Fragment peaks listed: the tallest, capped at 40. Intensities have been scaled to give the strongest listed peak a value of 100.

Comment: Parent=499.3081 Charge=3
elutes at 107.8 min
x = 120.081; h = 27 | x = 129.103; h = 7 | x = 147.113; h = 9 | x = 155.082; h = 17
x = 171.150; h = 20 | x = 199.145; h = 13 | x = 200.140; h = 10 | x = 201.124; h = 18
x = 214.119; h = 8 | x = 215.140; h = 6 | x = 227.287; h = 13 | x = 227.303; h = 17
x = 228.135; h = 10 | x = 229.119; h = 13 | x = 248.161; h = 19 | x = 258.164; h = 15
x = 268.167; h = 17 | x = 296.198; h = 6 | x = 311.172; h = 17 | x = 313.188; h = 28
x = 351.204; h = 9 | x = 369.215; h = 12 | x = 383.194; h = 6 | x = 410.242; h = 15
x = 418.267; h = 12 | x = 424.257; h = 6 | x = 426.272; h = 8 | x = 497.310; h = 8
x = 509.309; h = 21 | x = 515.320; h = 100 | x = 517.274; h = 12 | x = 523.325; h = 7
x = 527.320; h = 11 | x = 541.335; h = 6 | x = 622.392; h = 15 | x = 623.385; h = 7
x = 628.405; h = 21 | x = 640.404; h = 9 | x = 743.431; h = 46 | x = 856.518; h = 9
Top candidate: VVNLTLIDLPGLTK [99%]
Modified residues: none
Elemental formula: C69H122N16O20
Calculated monoisotopic mass: 1494.9021 Da
Precursor mass error: +0.2 ppm
Matched intensity: 78%
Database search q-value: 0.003
Precursor neutral mass: 1494.902 Da
Order taken from the database: G11-L12
Peak identities: [(515.320, "y5"), (743.431, "y7"), (313.188, "b3"), (509.309, "b5-H2O"), (628.405, "y6"), (171.150, "a2"), (248.161, "y2"), (201.124, "y4-NH3++"), (268.167, "int LPG"), (155.082, "int PG"), (258.164, "y5++"), (622.392, "b6-H2O"), (229.119, "int ID"), (199.145, "b2"), (418.267, "y4"), (369.215, "int PGLT"), (527.320, "b5"), (228.135, "int NL"), (200.140, "int NL-CO"), (640.404, "b6"), (856.518, "y8"), (147.113, "y1"), (497.310, "y5-H2O"), (426.272, "b4"), (214.119, "int VN"), (129.103, "y1-H2O"), (215.140, "int LT"), (383.194, "int DLPG")]

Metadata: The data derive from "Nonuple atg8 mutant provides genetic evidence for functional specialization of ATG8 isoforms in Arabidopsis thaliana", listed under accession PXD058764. Sample organism: Arabidopsis thaliana. Sample conditions: strain: Col-0; material: seedlings, 7-day-old; extract: streptavidin pull-down of biotinylated proteins, on-bead trypsin digest. The digestion used trypsin. Run on Orbitrap Exploris 480, fragmented with HCD.